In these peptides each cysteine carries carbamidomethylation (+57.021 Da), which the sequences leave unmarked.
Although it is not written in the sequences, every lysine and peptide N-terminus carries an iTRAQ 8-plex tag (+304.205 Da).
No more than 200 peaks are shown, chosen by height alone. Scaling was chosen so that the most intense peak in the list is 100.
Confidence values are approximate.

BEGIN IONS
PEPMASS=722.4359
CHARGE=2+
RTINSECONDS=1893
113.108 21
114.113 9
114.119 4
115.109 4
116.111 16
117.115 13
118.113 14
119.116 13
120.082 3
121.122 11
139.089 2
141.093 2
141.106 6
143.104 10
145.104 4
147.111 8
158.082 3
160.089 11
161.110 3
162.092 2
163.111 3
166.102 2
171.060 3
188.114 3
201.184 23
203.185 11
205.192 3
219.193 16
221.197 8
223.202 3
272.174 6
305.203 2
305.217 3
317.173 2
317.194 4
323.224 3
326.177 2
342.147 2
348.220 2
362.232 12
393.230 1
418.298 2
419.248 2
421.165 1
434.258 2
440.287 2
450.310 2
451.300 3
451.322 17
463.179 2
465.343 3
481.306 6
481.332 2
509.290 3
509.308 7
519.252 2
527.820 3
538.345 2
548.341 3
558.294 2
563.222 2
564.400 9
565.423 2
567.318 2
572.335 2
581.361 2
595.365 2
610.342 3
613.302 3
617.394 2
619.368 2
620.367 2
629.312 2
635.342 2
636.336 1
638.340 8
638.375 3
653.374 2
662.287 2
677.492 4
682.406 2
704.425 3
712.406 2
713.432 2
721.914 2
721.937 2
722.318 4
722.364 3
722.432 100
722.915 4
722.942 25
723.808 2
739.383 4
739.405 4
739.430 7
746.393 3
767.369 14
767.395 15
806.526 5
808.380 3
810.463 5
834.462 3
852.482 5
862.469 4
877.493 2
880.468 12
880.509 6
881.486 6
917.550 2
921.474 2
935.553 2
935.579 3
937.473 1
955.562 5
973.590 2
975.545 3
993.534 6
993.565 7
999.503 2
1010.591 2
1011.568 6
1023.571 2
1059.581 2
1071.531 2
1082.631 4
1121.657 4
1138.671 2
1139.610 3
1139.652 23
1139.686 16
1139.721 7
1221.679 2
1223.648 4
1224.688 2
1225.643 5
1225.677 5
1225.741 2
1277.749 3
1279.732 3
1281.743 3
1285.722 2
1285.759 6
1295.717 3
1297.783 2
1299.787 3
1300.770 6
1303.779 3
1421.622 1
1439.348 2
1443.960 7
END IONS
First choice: GFEEIIK (secure)
Modified residues: only the fixed ones | Calculated monoisotopic mass: 1442.8594 Da | Mass error: -1.5 ppm | Share of listed intensity explained: 28%
Explained peaks: 113.108 -> tag reporter | 114.113 -> tag reporter | 114.119 -> tag reporter | 115.109 -> tag reporter | 116.111 -> tag reporter | 117.115 -> tag reporter | 118.113 -> tag reporter | 119.116 -> tag reporter | 121.122 -> tag reporter | 362.232 -> b1 | 451.322 -> y1 | 481.306 -> a2 | 509.308 -> b2 | 564.400 -> y2 | 610.342 -> a3 | 638.340 -> b3 | 677.492 -> y3 | 713.432 -> parent-H2O²⁺ | 767.395 -> b4 | 806.526 -> y4 | 852.482 -> a5 | 862.469 -> b5-H2O | 880.468 -> b5 | 917.550 -> y5-H2O | 935.579 -> y5 | 975.545 -> b6-H2O | 993.565 -> b6 | 1082.631 -> y6

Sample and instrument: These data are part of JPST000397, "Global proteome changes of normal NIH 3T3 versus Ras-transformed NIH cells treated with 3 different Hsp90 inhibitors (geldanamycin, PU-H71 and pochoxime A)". Sampled organism(s): Mus musculus. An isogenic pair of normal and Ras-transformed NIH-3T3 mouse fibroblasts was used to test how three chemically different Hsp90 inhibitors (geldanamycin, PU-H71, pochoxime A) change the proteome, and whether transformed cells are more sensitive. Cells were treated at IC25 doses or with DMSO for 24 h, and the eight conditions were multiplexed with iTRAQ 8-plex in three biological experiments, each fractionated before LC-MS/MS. Sample details: material: cultured fibroblast cells; time: 24 h treatment; medium: DMEM with 10% fetal bovine serum; mixed in run: normal NIH-3T3 and Ras-transformed NIH-3T3 cells treated with vehicle (DMSO), geldanamycin, PU-H71 or pochoxime A. The enzyme used for digestion was trypsin. The experiment used TripleTOF 5600 as its mass spectrometer.